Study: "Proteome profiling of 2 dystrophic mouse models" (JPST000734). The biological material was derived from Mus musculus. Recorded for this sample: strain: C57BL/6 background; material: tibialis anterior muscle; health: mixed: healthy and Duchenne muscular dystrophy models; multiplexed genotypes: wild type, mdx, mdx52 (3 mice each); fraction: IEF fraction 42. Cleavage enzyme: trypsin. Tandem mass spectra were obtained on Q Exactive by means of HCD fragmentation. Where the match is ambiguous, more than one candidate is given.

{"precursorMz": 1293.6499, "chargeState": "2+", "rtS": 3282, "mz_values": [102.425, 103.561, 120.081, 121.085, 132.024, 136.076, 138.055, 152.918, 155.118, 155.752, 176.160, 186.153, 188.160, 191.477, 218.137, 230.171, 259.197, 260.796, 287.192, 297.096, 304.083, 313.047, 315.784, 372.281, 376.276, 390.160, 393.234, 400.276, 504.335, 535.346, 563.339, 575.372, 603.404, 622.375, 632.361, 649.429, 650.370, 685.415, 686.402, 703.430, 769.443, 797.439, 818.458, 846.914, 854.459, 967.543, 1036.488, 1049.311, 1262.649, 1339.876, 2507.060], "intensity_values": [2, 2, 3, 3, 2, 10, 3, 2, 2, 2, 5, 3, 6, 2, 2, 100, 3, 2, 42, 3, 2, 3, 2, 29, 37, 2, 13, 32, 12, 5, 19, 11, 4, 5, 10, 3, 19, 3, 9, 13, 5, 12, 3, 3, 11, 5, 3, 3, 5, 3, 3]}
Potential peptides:
- (+229.16)-GIYSFGLM(+15.99)ETNFYDQAQK(+229.16) (99%)
Mods: a TMT 6/10/11-plex tag on the N-terminus, oxidation on M8 and a TMT 6/10/11-plex tag on K18
Molecular formula: C112[13C]8H178N24[15N]2O35S
Explained intensity: 81%
Organism: Mus musculus
Marked peaks: {"120.081": "immonium F", "136.076": "immonium Y", "230.171": "intact tag", "259.197": "a1", "287.192": "b1", "372.281": "a2", "376.276": "y1", "400.276": "b2", "504.335": "y2", "535.346": "a3", "563.339": "b3", "575.372": "y3", "622.375": "a4", "632.361": "b4-18", "650.370": "b4", "685.415": "y4-18", "686.402": "y4-17", "703.430": "y4", "769.443": "a5", "797.439": "b5", "818.458": "y5", "854.459": "b6", "967.543": "b7"}